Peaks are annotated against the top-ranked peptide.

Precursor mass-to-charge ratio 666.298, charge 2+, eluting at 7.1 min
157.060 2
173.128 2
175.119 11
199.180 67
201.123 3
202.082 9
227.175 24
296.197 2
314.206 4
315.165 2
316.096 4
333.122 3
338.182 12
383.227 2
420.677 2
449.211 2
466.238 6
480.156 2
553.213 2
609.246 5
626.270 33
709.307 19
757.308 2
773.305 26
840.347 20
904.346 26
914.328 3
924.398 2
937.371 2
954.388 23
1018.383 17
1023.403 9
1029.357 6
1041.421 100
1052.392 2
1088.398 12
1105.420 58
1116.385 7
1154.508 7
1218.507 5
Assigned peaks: 175.119 is y1 +R | 338.182 is y2 +Y | 466.238 is y3 +Q | 626.270 is y4 +C[Carbamidomethyl] | 773.305 is y5 +M[Oxidation] | 904.346 is y6 +M | 1018.383 is y7 +N | 1105.420 is y8 +S | 553.213 is y8²⁺ | 1218.507 is y9 +L | 227.175 is b2 +LL | 314.206 is b3 +S | 449.211 is y3-NH3 | 609.246 is y4-NH3 | 709.307 is y5-CH4SO | 840.347 is y6-CH4SO | 954.388 is y7-CH4SO | 1041.421 is y8-CH4SO | 1088.398 is y8-NH3 | 1154.508 is y9-CH4SO | 296.197 is b3-H2O | 199.180 is a2 | 173.128 is int LS-CO | 201.123 is int LS | 202.082 is int SN | 315.165 is int LSN | 333.122 is int SNM | 480.156 is int SNMM[Oxidation]
What it could be:
1) LLSNMM[Oxidation]C[Carbamidomethyl]QYR	85%
2) LLSNM[Oxidation]MC[Carbamidomethyl]QYR	15%
Mods: oxidation on M6 and carbamidomethylation on C7; Elemental formula: C54H90N16O17S3; Matched intensity: 92%; Bond coverage: 9 of 9; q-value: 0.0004; Neutral mass: 1330.581 Da

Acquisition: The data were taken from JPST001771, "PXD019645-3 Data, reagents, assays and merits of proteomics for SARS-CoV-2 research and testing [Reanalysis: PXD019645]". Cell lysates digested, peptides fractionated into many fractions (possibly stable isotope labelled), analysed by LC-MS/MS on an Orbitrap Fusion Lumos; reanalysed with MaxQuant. The sample: material: cells. Digested with trypsin. Run on Orbitrap Fusion Lumos.